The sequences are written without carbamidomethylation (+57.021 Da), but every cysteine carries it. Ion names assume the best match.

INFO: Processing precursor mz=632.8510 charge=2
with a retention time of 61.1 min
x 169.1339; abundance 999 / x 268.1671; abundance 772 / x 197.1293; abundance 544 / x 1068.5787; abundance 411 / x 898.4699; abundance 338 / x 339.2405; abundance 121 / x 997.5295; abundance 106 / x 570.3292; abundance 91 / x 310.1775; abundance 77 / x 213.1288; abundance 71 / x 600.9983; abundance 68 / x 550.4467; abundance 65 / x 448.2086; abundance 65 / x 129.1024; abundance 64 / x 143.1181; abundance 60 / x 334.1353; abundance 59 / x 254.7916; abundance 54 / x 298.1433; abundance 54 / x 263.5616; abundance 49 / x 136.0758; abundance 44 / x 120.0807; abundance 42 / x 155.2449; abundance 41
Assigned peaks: 310.1775 is y2, 570.3292 is y4, 898.4699 is y8, 1068.5787 is y10, 197.1293 is b2, 268.1671 is b3, 129.1024 is y1-H2O, 169.1339 is a2, 120.0807 is F immonium, 136.0758 is Y immonium
Hits:
#1 PVAVAAGEFLYK | 0.90
PTMs: none
Calculated mass: 1263.6863 Da
Mass error: +0.9 ppm
Neutral mass: 1263.687 Da

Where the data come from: This one is from Homo sapiens. The protease used was trypsin. Ion dissociation was performed by HCD.